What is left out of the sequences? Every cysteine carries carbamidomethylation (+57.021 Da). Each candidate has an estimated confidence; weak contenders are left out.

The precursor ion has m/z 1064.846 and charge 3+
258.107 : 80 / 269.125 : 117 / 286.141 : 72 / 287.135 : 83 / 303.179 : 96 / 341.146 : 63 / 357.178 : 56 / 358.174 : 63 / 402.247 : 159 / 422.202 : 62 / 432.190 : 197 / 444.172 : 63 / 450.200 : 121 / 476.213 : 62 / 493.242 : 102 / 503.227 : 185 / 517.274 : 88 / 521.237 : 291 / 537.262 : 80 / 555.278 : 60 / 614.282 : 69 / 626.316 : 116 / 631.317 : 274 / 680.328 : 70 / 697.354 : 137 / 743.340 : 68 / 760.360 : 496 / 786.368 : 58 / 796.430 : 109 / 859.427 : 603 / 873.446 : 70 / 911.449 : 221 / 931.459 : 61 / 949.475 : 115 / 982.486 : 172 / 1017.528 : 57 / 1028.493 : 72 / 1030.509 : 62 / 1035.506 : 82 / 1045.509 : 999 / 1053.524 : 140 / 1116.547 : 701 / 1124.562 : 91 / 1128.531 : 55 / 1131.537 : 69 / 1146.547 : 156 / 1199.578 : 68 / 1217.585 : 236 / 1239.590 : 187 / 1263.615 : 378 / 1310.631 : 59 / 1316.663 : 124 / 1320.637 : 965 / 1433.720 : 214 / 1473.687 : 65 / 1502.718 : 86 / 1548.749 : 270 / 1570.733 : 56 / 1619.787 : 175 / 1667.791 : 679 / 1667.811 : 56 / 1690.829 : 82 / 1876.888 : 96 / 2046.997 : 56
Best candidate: GASAYAPENTLAAVDAAADLGFAWVENDVQR
How sure: confident, 99%
Modified residues: none; Chemical formula: C140H210N38O48; Monoisotopic mass: 3191.5160 Da; Backbone bonds with an ion: 20 of 30; Residues whose order the peaks leave open: G1-A4, P7-A12, D15-A16, Q30-R31
Fragment annotation: y2 303.179 | y3 402.247 | y4 517.274 | y5 631.317 | y6 760.360 | y7 859.427 | y8 1045.509 | y9 1116.547 | y10 1263.615 | y11 1320.637 | y12 1433.720 | y13 1548.749 | y14 1619.787 | y15 1690.829 | y17 1876.888 | y19 2046.997 | b4 287.135 | b5 450.200 | b6 521.237 | b12 1146.547 | b13 1217.585 | b14 1316.663 | b16 1502.718 | y6-NH3 743.340 | b4-H2O 269.125 | b5-H2O 432.190 | b6-H2O 503.227 | b12-H2O 1128.531 | b13-H2O 1199.578 | a5 422.202 | a6 493.242 | int. DAA 258.107 | int. AVD 286.141 | int. PEN 341.146 | int. AAVD 357.178 | int. PENTL 555.278 | int. PENTLA 626.316

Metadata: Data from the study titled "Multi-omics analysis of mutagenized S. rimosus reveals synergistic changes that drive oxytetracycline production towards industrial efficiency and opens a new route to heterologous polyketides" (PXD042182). Species: Streptomyces rimosus subsp. rimosus. Protease for the digest: trypsin. The experiment used Q Exactive HF as its mass spectrometer. Fragment peaks have been charge-reduced to 1+ wherever their charge could be determined.